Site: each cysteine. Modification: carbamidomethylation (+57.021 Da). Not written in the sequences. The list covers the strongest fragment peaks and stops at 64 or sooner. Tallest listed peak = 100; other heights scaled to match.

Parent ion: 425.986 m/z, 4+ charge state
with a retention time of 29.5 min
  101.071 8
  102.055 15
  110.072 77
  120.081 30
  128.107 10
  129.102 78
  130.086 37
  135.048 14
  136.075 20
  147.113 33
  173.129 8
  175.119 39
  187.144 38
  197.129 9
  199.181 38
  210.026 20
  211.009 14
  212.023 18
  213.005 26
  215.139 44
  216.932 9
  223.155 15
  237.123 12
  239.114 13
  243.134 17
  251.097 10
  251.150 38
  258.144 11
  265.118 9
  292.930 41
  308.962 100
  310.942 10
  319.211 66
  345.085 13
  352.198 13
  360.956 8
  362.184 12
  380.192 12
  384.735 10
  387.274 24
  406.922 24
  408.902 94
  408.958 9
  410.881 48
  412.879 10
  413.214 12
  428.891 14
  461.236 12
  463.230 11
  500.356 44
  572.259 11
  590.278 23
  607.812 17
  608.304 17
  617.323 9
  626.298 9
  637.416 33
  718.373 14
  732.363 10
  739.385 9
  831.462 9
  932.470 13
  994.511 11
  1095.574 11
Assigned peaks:
y1: 147.113
y4: 461.236
y5: 590.278
y6: 718.373
y7: 831.462
y8: 994.511
y9: 1095.574
y1-H2O: 129.102
y1-NH3: 130.086
y2-H2O: 258.144
y10-H2O 2+: 607.812
y10-NH3 2+: 608.304
a2: 199.181
int LHT: 352.198
int ELH-H2O: 362.184
int ELH: 380.192
imm E: 102.055
imm H: 110.072
imm Y: 136.075
Leading candidate: LLELHTYLKENAEK (confidence 99%)
Formula: C77H125N19O24 | Calculated mass: 1699.9145 Da | Bonds covered: 7 of 13 | Source protein: Dynein axonemal heavy chain 2 (DNAH2, Q9P225) | Position in protein: 1047-1060 | Organism: Homo sapiens | Precursor neutral mass: 1699.915 Da | Residues whose order the peaks leave open: L1-H5, N11-E13

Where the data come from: The biological source of the sample is Homo sapiens. Sample details: material: ejaculated spermatozoa. Digestion: trypsin. Tandem mass spectra were obtained by HCD.